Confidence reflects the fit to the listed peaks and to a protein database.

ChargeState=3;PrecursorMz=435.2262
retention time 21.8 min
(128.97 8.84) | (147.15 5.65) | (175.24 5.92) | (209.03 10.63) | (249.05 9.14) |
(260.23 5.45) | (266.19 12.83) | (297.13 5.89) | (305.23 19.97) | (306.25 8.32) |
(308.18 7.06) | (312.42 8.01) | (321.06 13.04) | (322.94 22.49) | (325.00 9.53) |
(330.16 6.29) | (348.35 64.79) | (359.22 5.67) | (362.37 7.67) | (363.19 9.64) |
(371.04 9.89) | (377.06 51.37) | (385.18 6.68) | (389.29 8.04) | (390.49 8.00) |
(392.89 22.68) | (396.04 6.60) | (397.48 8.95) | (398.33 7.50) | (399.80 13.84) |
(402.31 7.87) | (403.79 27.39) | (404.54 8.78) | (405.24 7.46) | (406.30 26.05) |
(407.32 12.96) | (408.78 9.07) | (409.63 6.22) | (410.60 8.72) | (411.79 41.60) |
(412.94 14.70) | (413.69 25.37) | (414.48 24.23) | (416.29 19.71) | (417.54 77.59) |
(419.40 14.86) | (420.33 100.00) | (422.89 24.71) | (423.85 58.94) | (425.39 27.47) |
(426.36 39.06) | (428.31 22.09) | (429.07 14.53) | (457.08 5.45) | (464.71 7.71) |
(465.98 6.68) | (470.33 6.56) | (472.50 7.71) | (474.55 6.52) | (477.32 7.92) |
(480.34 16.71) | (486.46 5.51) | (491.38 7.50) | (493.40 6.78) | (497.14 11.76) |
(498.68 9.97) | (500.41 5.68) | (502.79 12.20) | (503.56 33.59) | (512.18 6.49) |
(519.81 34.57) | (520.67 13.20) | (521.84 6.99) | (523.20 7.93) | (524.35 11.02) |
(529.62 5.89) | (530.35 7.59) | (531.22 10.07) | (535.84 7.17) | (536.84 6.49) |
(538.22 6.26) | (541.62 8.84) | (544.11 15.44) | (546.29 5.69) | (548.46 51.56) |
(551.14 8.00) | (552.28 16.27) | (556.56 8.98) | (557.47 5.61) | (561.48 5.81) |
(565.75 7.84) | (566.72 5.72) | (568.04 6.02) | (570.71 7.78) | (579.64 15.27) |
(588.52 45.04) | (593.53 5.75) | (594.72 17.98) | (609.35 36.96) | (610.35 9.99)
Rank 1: AH(cam)VDEFKSVSK
Confidence: 0.45
Competing matches: (cam)-AHVDEFKSVSK, probability 0.40
Localization is not certain.
From protein: UTP--glucose-1-phosphate uridylyltransferase (Ugp2, Q91ZJ5); Residues: 313-323; Observed mass: 1302.657 Da
Peak labels for the first candidate:
y1 147.15
b2 266.19
b5++ 305.23
y6++ 348.35
y10+++ 411.79
y4 420.33
b4 480.34
y9++ 519.81
y5 548.46
b10++ 579.64
b5 609.35
b5 iso1 610.35

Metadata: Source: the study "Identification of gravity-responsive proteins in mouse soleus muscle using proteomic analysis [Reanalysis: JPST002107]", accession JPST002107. Source species: Mus musculus. Recorded for this sample: strain: C57BL/6J; material: soleus muscle; treatment: hypergravity. Digestion was done with trypsin. The measurements were made on LTQ Orbitrap Elite. Fragment tolerance: 0.5 m/z.